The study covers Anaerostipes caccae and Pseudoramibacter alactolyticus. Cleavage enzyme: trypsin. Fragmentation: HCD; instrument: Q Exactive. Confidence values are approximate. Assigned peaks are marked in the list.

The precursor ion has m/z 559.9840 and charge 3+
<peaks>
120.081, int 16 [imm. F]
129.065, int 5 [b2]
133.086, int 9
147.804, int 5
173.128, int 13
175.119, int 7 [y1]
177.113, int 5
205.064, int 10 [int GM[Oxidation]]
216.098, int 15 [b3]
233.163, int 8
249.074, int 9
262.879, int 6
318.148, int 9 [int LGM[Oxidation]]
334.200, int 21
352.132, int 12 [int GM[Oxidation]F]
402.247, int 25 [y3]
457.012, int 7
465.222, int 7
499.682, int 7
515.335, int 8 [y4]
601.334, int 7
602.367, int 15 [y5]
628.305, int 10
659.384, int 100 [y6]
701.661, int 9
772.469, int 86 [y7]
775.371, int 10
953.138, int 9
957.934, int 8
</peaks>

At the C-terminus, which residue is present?
R = arginine.

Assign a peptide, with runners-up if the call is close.
GASILGM[Oxidation]FILGSLVQR
How sure: 99%
Other candidates: -

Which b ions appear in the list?
b2 and b3.

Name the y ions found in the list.
y1, y3, y4, y5, y6 and y7.